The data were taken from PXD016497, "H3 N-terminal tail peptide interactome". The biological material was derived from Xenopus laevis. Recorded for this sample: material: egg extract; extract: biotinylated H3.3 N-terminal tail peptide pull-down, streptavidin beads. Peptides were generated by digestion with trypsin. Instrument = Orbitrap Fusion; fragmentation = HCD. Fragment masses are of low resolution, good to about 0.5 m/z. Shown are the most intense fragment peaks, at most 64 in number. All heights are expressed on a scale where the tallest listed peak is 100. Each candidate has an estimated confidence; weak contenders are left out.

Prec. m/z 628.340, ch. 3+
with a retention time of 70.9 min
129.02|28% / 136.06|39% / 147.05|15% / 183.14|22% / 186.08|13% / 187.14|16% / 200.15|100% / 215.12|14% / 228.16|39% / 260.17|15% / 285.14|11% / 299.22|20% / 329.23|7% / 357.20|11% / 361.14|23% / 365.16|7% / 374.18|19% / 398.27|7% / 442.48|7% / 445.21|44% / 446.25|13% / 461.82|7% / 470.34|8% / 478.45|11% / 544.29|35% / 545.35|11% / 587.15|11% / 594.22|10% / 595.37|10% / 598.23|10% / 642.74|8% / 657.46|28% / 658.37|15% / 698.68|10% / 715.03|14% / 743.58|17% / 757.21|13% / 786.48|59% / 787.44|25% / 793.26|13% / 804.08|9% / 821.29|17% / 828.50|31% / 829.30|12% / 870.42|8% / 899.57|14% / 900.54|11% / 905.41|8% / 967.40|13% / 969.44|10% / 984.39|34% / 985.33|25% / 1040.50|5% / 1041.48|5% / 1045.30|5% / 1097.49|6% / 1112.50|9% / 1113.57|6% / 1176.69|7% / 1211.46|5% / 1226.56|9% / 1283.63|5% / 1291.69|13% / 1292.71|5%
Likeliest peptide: NLAVGHDNYIELVANLK
Estimated probability: 99%
Close rivals: none in contention
Modifications: none
Elemental formula: C84H135N23O26
Cleavages seen: 15 of 16
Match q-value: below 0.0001
Ions assigned: 129.02 [y1-H2O+]; 136.06 [imm. Y]; 147.05 [y1+]; 200.15 [a2+]; 228.16 [b2+]; 260.17 [y2+]; 299.22 [b3+]; 329.23 [y6++]; 357.20 [y3-NH3+]; 374.18 [y3+]; 398.27 [b4+]; 445.21 [y4+]; 446.25 [y4+ isotope]; 544.29 [y5+]; 545.35 [y5+ isotope]; 657.46 [y6+]; 658.37 [y6+ isotope]; 715.03 [y12++]; 743.58 [y13++]; 786.48 [y7+]; 787.44 [y7+ isotope]; 821.29 [b8+]; 828.50 [y15++]; 899.57 [y8+]; 967.40 [b9-NH3+]; 984.39 [b9+]; 985.33 [b9+ isotope]; 1097.49 [b10+]; 1176.69 [y10+]; 1226.56 [b11+]; 1291.69 [y11+]; 1292.71 [y11+ isotope]